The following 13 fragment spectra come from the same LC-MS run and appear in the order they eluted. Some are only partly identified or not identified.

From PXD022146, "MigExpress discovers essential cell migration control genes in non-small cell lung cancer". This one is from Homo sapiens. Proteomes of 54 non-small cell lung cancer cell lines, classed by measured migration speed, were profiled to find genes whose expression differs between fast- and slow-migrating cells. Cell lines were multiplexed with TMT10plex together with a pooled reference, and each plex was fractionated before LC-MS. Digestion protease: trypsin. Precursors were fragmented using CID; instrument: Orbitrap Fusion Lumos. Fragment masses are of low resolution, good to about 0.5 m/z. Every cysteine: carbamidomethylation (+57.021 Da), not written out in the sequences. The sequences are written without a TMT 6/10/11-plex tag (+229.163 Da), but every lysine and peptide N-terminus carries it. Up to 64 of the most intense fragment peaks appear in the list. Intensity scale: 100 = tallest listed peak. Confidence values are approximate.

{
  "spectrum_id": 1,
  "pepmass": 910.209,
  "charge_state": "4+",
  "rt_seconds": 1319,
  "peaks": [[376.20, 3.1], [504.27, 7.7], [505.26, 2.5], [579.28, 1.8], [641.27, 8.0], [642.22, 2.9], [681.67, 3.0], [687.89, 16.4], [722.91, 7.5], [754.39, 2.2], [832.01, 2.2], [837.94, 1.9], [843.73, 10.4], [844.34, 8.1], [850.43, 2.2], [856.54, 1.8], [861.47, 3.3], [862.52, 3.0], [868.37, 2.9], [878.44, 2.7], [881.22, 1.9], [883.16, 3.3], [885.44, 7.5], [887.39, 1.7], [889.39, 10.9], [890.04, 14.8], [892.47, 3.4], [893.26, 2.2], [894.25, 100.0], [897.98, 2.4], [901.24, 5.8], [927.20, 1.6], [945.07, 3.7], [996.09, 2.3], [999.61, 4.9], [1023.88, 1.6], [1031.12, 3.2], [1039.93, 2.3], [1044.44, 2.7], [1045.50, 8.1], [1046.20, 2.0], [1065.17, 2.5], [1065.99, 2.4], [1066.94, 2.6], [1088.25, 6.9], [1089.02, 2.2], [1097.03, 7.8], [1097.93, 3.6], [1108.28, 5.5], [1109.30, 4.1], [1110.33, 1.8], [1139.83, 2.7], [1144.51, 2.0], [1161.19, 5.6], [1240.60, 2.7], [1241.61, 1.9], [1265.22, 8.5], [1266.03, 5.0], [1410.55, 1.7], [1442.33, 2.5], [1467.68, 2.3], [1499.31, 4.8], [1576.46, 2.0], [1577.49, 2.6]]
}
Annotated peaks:
376.20  y1 +K
504.27  y2 +Q
641.27  y3 +H
754.39  y4 +L
868.37  y5 +N
722.91  y11²⁺
687.89  y15³⁺
1265.22  y19²⁺
843.73  y19³⁺
1108.28  b7
996.09  b13²⁺
1097.03  b15²⁺ +SD
1240.60  b18²⁺ +GTE
1045.50  b24³⁺
850.43  y5-H2O
505.26  y2 iso1
642.22  y3 iso1
1109.30  b7 iso1
Candidates, best first:
1. GM[+15.9949]FYNSYPQQDGKSDGTETSTNLHQK picked at isotope +1 99%
Modifications: oxidation on M2 | Backbone bonds with an ion: 10 of 25

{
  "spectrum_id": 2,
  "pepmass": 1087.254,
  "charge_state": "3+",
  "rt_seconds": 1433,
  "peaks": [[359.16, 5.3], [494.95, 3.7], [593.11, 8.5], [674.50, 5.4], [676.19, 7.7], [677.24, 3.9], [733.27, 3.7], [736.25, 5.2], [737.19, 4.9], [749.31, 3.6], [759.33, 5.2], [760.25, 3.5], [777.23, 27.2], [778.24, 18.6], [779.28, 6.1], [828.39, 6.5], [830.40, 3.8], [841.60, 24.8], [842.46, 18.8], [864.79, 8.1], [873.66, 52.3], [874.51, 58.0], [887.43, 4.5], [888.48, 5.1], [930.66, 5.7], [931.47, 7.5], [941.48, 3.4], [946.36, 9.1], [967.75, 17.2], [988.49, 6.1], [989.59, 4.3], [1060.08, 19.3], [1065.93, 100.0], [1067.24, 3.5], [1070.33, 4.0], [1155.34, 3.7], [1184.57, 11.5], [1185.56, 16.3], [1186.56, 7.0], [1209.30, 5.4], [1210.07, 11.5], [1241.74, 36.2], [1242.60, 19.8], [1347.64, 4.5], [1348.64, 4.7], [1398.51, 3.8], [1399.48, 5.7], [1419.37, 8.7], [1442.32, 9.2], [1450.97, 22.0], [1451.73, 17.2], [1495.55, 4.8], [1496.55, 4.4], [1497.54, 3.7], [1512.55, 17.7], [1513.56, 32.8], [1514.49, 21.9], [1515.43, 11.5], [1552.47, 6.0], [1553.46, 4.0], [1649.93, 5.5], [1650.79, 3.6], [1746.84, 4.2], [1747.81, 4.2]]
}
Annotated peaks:
733.27  y2 +KK
830.40  y3 +P
887.43  y4 +G
988.49  y5 +T
1184.57  y7 +PV
593.11  y7²⁺
1347.64  y8 +Y
674.50  y8²⁺
873.66  y12²⁺
1241.74  y20²⁺
1450.97  y24²⁺
967.75  y24³⁺
676.19  b4
777.23  b5 +T
874.51  b6 +P
1398.51  b12
1513.56  b13 +N[+0.9840]
1442.32  b24²⁺
759.33  b5-H2O
1495.55  b13-H2O
864.79  y12-H2O²⁺ or y12-NH3²⁺
677.24  b4 iso1
989.59  y5 iso1
1348.64  y8 iso1
1514.49  b13 iso1
Candidates, best first:
1. EPGYTPPGAGNQN[+0.9840]PPGM[+15.9949]YPVTGPKK picked at isotope +1 35%
2. EPGYTPPGAGN[+0.9840]QNPPGM[+15.9949]YPVTGPKK picked at isotope +1 30%
3. EPGYTPPGAGNQ[+0.9840]NPPGM[+15.9949]YPVTGPKK picked at isotope +1 15%

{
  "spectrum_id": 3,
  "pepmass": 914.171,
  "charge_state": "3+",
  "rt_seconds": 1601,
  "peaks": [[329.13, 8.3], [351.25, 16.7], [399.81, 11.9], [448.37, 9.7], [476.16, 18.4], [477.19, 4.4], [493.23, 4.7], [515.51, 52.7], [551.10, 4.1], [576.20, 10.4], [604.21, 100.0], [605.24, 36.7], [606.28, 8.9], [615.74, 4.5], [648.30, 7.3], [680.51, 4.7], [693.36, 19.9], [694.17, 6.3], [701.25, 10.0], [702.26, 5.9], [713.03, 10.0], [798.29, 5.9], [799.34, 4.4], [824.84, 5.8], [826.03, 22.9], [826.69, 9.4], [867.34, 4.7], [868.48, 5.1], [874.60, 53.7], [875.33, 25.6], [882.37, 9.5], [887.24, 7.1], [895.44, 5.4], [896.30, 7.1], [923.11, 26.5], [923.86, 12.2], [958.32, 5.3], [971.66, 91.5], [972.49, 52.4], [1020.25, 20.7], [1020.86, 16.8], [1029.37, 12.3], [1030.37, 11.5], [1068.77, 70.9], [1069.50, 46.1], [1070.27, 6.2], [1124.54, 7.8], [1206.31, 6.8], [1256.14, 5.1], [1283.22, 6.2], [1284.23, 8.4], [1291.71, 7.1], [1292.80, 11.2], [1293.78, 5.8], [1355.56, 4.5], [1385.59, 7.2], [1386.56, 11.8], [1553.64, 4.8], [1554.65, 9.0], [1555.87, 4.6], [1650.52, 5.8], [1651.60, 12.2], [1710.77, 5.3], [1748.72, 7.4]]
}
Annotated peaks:
958.32  y6
1029.37  y7 +A
515.51  y7²⁺
1385.59  y11
693.36  y11²⁺
1553.64  y13 +PA
826.03  y14²⁺ +P
551.10  y14³⁺
874.60  y15²⁺ +P
923.11  y16²⁺ +P
615.74  y16³⁺
971.66  y17²⁺ +P
1020.25  y18²⁺ +P
680.51  y18³⁺
1068.77  y19²⁺ +P
713.03  y19³⁺
1206.31  y21²⁺ +FQ
329.13  b1 +V
476.16  b2 +F
604.21  b3 +Q
701.25  b4 +P
351.25  b4²⁺
399.81  b5²⁺ +P
895.44  b6 +P
1710.77  b15
1283.22  b21²⁺
882.37  b16-H2O²⁺
576.20  a3
867.34  a6
448.37  b6²⁺ or a2
477.19  b2 iso1
605.24  b3 iso1
702.26  b4 iso1
Candidates, best first:
1. VFQPPPPPPPAPSGDAPAEKER picked at isotope +1 99%
Modifications: only the fixed ones | Backbone bonds with an ion: 13 of 21

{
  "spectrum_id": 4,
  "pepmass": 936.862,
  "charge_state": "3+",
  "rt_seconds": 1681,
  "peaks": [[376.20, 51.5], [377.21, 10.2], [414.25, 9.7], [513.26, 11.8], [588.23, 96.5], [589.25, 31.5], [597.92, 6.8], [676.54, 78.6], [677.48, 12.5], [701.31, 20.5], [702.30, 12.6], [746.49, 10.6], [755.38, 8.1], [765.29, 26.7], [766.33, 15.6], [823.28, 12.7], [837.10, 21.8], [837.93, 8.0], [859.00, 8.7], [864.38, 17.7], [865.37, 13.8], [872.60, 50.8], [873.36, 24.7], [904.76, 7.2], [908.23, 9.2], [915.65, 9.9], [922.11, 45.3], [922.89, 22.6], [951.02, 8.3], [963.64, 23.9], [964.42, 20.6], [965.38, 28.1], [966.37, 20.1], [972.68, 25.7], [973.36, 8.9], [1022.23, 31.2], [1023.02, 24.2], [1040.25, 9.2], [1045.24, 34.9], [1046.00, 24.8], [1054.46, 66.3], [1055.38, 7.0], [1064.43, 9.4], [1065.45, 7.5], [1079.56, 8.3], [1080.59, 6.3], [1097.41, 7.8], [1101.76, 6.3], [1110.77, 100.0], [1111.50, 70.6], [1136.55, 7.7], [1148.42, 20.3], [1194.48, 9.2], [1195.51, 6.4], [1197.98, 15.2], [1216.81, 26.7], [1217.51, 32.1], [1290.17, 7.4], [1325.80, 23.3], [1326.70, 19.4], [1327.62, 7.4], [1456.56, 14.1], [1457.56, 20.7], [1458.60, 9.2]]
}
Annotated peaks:
376.20  y1 +K
588.23  y3 +PD
701.31  y4 +I
864.38  y5 +Y
965.38  y6 +T
1064.43  y7 +V
1456.56  y11
1022.23  y14²⁺ +NKD
1079.56  y15²⁺ +D
1148.42  y16²⁺ +H
1197.98  y17²⁺ +V
414.25  b2 +AI
513.26  b3 +V
765.29  b5 +HD
676.54  b8²⁺ +NKD
755.38  b10²⁺ +GT
837.10  b11²⁺ +Y
872.60  b12²⁺ +A
922.11  b13²⁺ +V
972.68  b14²⁺ +T
1054.46  b15²⁺ +Y
1110.77  b16²⁺ +I
1216.81  b18²⁺ +PD
746.49  b10-H2O²⁺
963.64  b14-H2O²⁺
1045.24  b15-H2O²⁺
1101.76  b16-H2O²⁺
377.21  y1 iso1
589.25  y3 iso1
766.33  b5 iso1
966.37  y6 iso1
1065.45  y7 iso1
Candidates, best first:
1. AIVHDNKDGTYAVTYIPDK picked at isotope +1 99%
Modifications: only the fixed ones | Backbone bonds with an ion: 13 of 18

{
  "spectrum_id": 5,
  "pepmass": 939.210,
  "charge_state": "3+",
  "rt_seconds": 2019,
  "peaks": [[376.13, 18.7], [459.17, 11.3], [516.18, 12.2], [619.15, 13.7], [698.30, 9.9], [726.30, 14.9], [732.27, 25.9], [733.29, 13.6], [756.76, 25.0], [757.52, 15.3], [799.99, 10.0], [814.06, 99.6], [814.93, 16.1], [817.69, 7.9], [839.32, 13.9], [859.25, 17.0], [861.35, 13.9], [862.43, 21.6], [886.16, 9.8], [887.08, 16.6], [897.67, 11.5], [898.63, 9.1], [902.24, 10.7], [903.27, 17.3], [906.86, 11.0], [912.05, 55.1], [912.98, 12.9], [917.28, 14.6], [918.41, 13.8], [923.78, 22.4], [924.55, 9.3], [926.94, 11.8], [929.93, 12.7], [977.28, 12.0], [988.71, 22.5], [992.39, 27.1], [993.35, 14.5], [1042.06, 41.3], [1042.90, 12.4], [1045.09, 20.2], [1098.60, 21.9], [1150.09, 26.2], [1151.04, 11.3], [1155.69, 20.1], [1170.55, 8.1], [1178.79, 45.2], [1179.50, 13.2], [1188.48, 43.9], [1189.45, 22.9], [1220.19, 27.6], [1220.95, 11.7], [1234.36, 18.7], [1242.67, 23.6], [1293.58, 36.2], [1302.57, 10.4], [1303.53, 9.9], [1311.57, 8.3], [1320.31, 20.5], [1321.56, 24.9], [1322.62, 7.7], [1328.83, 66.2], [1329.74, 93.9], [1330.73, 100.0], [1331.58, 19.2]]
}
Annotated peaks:
376.13  y1 +K
619.15  y3 +NE
732.27  y4 +L
861.35  y5 +E
992.39  y6 +M
1188.48  y8 +PV
1302.57  y9 +N
859.25  y11²⁺ +GK
988.71  y14²⁺ +TAS
1045.09  y15²⁺ +L
1150.09  y17²⁺ +PI
1178.79  y18²⁺ +G
1242.67  y19²⁺ +Q
459.17  b2 +TQ
516.18  b3 +G
726.30  b5 +PI
839.32  b6 +L
756.76  b11²⁺
814.06  b12²⁺ +N
862.43  b13²⁺ +P
912.05  b14²⁺ +V
1042.06  b16²⁺ +ME
1220.19  b19²⁺ +LNE
1170.55  y8-H2O
1098.60  b9 or b17²⁺
1155.69  b18²⁺ or b10
733.29  y4 iso1
993.35  y6 iso1
1189.45  y8 iso1
1303.53  y9 iso1
Candidates, best first:
1. TQGPILTASGKNPVMELNEK picked at isotope +1 99%
Modifications: only the fixed ones | Backbone bonds with an ion: 14 of 19

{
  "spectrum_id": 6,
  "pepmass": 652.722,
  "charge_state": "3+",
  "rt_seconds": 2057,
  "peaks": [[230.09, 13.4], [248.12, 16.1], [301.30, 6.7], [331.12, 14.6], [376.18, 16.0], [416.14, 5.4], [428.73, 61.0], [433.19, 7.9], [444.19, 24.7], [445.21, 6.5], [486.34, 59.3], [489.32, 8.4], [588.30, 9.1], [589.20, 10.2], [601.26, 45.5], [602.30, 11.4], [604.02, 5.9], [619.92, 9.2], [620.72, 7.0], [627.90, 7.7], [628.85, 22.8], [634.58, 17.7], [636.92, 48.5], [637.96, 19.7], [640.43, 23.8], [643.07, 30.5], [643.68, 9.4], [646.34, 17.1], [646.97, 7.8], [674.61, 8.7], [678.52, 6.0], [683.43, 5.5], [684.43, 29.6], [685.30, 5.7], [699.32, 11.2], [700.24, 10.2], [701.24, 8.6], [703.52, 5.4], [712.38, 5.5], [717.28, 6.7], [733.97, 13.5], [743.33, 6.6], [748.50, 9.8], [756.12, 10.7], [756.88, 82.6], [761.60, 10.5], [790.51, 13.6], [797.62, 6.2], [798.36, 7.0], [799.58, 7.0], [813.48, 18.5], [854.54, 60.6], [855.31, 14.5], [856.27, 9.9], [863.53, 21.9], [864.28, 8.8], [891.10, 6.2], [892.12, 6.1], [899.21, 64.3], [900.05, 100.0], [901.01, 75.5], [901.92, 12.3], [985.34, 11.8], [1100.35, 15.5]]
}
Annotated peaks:
376.18  y1 +K
601.26  y3 +PQ
301.30  y3²⁺
486.34  y6²⁺ +DRV
756.88  y10²⁺
813.48  y11²⁺ +I
331.12  b1 +T
444.19  b2 +I
743.33  b4 +PW[+15.9949]
985.34  b6 +LE
628.85  b8²⁺ +DR
678.52  b9²⁺ +V
699.32  y9-H2O²⁺
619.92  b8-H2O²⁺
416.14  a2
428.73  y5²⁺ or b5²⁺
1100.35  b7 or y7
445.21  b2 iso1
602.30  y3 iso1
Candidates, best first:
1. TIPW[+15.9949]LEDRVPQK 35%

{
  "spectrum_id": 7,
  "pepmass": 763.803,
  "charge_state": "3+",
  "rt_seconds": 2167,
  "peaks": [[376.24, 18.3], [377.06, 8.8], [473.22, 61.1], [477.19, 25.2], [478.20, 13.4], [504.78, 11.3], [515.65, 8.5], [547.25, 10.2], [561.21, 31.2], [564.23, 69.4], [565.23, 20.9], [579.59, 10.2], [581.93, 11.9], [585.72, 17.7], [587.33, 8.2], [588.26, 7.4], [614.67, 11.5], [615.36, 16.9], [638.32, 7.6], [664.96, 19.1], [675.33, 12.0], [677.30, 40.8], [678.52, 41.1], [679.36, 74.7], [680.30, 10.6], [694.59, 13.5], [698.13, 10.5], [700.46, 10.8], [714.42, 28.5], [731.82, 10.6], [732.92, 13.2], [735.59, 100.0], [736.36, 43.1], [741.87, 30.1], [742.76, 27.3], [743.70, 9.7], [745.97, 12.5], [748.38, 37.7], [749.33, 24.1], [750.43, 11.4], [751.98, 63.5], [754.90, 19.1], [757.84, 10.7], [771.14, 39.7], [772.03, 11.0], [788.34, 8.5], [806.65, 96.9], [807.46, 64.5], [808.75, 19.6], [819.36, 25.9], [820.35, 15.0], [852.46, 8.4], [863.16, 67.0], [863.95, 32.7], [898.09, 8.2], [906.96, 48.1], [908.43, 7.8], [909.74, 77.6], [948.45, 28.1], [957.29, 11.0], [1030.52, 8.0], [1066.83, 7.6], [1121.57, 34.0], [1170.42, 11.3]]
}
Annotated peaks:
376.24  y1 +K
477.19  y2 +T
564.23  y3 +S
677.30  y4 +L
748.38  y5 +A
819.36  y6 +A
614.67  b7²⁺
679.36  b8²⁺ +Q
735.59  b9²⁺ +L
771.14  b10²⁺ +A
806.65  b11²⁺ +A
863.16  b12²⁺ +L
906.96  b13²⁺ +S
547.25  y3-NH3
565.23  y3 iso1
820.35  y6 iso1
Candidates, best first:
1. EKAELQAQLAALSTK picked at isotope +1 98%
Modifications: only the fixed ones | Backbone bonds with an ion: 8 of 14

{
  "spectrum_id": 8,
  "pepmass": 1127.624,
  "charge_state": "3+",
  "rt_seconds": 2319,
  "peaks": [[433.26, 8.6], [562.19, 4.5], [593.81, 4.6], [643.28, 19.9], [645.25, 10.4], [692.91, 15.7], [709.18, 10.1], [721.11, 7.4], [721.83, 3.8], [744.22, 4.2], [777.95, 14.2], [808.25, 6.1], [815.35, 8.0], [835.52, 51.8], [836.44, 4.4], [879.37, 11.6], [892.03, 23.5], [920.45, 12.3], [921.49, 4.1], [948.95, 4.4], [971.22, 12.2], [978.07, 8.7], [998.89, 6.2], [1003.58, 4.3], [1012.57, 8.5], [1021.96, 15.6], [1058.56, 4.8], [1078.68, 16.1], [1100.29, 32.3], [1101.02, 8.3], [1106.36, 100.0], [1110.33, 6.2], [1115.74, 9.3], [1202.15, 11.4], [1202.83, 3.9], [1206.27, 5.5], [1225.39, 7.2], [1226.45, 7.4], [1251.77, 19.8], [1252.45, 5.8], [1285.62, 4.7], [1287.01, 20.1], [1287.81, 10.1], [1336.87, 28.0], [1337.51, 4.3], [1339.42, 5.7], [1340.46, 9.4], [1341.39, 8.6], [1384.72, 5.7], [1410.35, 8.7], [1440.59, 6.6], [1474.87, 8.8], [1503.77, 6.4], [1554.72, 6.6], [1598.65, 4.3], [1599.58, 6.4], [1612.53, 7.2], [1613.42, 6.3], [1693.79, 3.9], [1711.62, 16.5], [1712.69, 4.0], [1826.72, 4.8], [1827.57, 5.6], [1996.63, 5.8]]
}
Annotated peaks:
433.26  y2 +GK
562.19  y3 +E
709.18  y4 +M[+15.9949]
808.25  y5 +V
879.37  y6 +A
1225.39  y9 +SCV
1339.42  y10 +N
1440.59  y11 +T
1598.65  y13 +GT
1711.62  y14 +L
1826.72  y15 +D
1996.63  y17 +GI
998.89  y17²⁺
1340.46  y22²⁺
1058.56  b6
1115.74  b7 +G
593.81  b8²⁺ +A
1285.62  b9 +V
643.28  b9²⁺
1384.72  b10 +V
692.91  b10²⁺
1554.72  b12 +GI
777.95  b12²⁺
835.52  b13²⁺ +D
892.03  b14²⁺ +L
920.45  b15²⁺ +G
971.22  b16²⁺ +T
1078.68  b18²⁺ +TN
1202.15  b20²⁺ +SC
1251.77  b21²⁺ +V
1287.01  b22²⁺ +A
1336.87  b23²⁺ +V
1410.35  b24²⁺ +M[+15.9949]
1474.87  b25²⁺ +E
1012.57  b17-H2O²⁺
1021.96  b17²⁺ or y26-NH3³⁺
1712.69  y14 iso1
1827.57  y15 iso1
Candidates, best first:
1. ASEAIKGAVVGIDLGTTNSCVAVM[+15.9949]EGK 99%
Modifications: oxidation on M24 | Backbone bonds with an ion: 19 of 26

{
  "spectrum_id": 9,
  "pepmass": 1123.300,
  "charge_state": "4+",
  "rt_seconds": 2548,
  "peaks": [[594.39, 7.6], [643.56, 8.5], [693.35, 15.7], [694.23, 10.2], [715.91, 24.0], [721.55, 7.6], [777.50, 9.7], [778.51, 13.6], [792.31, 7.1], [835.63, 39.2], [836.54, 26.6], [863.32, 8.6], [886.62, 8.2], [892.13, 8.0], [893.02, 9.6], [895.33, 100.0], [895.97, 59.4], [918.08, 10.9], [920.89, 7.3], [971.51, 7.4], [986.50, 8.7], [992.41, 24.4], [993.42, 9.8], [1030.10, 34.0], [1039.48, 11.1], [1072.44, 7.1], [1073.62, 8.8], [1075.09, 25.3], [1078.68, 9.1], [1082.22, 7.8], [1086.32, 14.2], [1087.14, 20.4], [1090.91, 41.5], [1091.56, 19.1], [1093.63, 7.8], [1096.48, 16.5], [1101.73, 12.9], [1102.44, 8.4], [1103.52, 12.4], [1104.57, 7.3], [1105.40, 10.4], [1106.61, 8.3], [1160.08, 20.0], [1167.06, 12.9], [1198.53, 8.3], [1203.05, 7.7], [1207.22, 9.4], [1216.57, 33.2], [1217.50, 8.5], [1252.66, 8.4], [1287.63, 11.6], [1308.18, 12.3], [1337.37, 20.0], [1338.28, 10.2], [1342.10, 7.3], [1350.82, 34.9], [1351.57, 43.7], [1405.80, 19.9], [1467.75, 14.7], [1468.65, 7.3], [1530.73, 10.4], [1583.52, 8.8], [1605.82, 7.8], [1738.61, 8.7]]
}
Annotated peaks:
986.50  y9
715.91  y13²⁺
895.33  y16²⁺ +PFD
1030.10  y19²⁺ +PGD
1207.22  y22²⁺ +QIL
1308.18  y23²⁺ +W[+15.9949]
1167.06  y30³⁺
992.41  b8
1738.61  b14
1039.48  b16²⁺ +HW[+15.9949]
1103.52  b17²⁺ +Q
1160.08  b18²⁺ +I
1216.57  b19²⁺ +L
1351.57  b22²⁺ +PGD
1530.73  b25²⁺ +PFD
1405.80  b36³⁺
1072.44  b9-NH3
1605.82  b13-H2O
1342.10  b22-H2O²⁺
993.42  b8 iso1
Candidates, best first:
1. SNTGGQAFPQCVFDHW[+15.9949]QILPGDPFDNSSRPSQVVAETR 40%

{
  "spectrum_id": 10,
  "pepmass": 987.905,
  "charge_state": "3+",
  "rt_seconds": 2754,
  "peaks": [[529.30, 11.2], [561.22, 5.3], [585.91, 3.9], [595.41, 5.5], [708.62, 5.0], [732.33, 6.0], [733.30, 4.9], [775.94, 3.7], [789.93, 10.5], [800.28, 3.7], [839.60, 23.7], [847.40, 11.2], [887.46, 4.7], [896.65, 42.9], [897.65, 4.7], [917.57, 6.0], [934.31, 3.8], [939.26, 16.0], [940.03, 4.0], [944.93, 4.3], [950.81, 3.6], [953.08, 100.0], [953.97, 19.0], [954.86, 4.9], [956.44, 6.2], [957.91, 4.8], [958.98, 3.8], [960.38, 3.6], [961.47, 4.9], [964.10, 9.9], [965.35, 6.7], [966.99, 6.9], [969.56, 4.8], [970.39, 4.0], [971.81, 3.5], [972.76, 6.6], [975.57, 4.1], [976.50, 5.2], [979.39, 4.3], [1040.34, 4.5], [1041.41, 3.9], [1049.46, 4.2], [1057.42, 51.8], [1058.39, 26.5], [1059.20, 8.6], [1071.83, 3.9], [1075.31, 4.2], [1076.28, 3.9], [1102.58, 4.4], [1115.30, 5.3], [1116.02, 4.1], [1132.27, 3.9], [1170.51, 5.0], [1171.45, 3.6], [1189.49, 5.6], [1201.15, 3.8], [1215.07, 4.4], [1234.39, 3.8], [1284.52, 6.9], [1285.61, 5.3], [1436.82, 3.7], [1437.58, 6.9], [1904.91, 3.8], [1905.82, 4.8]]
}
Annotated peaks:
561.22  y3 +GKQ
847.40  y6 +NGN[+0.9840]
960.38  y7 +I
1057.42  y8 +P
529.30  y8²⁺
1170.51  y9 +L
1284.52  y10 +N
1102.58  b6
1189.49  b7 +S
595.41  b7²⁺
789.93  b10²⁺ +PEY
839.60  b11²⁺ +V
896.65  b12²⁺ +N
1904.91  b13 +L
953.08  b13²⁺
1115.30  b16²⁺ +PIN
1201.15  b18²⁺ +GN[+0.9840]
939.26  b20³⁺ +GK
1058.39  y8 iso1
1171.45  y9 iso1
1285.61  y10 iso1
1905.82  b13 iso1
Candidates, best first:
1. LKAFLASPEYVNLPINGN[+0.9840]GKQ 70%
2. LKAFLASPEYVNLPIN[+0.9840]GNGKQ 25%
Localization is not certain.

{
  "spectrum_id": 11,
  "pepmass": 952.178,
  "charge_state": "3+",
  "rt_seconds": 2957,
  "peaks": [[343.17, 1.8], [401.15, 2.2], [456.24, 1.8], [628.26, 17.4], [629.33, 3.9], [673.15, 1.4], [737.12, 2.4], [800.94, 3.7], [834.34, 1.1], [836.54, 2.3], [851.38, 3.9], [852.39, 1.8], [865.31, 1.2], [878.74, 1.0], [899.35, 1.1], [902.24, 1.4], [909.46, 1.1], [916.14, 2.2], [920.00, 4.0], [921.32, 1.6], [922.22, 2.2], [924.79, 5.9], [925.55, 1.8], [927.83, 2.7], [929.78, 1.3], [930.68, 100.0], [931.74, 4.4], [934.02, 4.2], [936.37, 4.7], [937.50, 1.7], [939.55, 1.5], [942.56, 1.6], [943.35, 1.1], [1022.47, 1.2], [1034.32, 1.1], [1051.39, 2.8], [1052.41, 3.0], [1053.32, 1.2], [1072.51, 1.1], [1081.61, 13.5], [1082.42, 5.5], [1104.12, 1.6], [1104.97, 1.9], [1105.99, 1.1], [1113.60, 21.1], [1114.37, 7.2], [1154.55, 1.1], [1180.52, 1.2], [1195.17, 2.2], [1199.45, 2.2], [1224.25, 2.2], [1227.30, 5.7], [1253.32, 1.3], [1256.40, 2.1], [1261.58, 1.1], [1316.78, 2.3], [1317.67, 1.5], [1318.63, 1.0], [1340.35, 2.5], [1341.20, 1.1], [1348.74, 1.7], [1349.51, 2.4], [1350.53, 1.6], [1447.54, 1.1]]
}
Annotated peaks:
401.15  y3 +ILR
1113.60  y16²⁺
1199.45  y18²⁺ +GD
1256.40  y19²⁺ +I
628.26  b4
800.94  b10²⁺
836.54  b11²⁺ +A
1227.30  b17²⁺
1340.35  b19²⁺ +IL
Candidates, best first:
1. IIGDPYKVQQACEM[+15.9949]VMDILR picked at isotope +1 85%
2. IIGDPYKVQQACEMVM[+15.9949]DILR picked at isotope +1 10%
Localization is not certain.
Modifications: oxidation on M14 | Backbone bonds with an ion: 7 of 19

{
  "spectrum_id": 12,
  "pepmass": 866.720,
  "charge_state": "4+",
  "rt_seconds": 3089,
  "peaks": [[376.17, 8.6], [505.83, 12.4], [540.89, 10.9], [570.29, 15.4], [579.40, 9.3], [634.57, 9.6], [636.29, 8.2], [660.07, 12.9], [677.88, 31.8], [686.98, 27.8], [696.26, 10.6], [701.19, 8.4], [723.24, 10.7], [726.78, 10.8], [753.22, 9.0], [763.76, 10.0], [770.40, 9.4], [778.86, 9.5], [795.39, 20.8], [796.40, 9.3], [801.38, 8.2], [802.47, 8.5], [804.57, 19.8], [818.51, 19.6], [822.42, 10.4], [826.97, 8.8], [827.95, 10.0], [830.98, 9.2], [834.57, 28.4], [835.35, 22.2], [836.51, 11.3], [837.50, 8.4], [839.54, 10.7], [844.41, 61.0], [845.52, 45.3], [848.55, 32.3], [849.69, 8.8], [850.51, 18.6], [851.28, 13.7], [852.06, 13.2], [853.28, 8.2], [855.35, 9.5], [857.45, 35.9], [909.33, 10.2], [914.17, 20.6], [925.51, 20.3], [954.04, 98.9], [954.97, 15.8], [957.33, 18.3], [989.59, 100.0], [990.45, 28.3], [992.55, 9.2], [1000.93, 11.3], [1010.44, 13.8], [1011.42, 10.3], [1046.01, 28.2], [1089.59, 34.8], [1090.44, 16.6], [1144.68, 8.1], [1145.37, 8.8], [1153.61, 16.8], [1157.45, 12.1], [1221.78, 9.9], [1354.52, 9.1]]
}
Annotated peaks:
376.17  y1 +K
723.24  y4 +EMS
540.89  y5²⁺ +K
804.57  y9²⁺
925.51  y11²⁺ +LE
954.04  y12²⁺ +G
989.59  y13²⁺ +A
1089.59  y15²⁺ +SI
1153.61  y16²⁺ +Q
696.26  b4
795.39  b5 +V
909.33  b6 +N
1010.44  b7 +T
1157.45  b8 +F
778.86  b12²⁺
992.55  b7-H2O
796.40  b5 iso1
1011.42  b7 iso1
Candidates, best first:
1. VGFYVNTFQSIAGLEENFHKEMSK picked at isotope +1 99%
Modifications: only the fixed ones | Backbone bonds with an ion: 13 of 23

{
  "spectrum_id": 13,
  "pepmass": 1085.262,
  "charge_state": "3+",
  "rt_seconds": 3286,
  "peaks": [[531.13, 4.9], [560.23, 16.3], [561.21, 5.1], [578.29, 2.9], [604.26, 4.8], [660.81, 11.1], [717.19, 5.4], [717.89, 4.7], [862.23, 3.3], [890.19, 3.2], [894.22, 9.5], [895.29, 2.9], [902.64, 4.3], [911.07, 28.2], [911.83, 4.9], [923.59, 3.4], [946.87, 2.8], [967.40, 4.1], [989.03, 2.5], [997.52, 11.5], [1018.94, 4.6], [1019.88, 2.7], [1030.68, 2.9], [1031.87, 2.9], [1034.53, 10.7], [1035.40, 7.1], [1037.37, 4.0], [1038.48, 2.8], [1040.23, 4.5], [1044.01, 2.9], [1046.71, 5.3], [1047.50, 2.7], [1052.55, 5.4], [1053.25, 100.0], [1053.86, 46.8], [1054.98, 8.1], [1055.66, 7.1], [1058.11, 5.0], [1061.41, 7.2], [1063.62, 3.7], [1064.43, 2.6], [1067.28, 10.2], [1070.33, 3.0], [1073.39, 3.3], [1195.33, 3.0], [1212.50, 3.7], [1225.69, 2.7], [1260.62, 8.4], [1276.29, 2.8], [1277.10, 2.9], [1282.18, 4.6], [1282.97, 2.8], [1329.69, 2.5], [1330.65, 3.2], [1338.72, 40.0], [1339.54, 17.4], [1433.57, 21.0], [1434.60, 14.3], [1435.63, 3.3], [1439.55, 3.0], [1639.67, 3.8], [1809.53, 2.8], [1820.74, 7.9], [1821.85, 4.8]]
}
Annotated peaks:
1260.62  y8
1820.74  y12
911.07  y12²⁺
967.40  y13²⁺ +I
604.26  b9²⁺
660.81  b10²⁺ +I
1433.57  b11 +I
717.19  b11²⁺
997.52  b15²⁺
1330.65  b21²⁺
1439.55  b22²⁺ +W[+31.9898]
1061.41  b8-H2O
1434.60  b11 iso1
1821.85  y12 iso1
Candidates, best first:
1. HEPIGVCGQIIPW[+15.9949]NFPLVMLIW[+31.9898]K 25%
2. HEPIGVCGQIIPWNFPLVM[+15.9949]LIW[+31.9898]K 10%
Localization is not certain.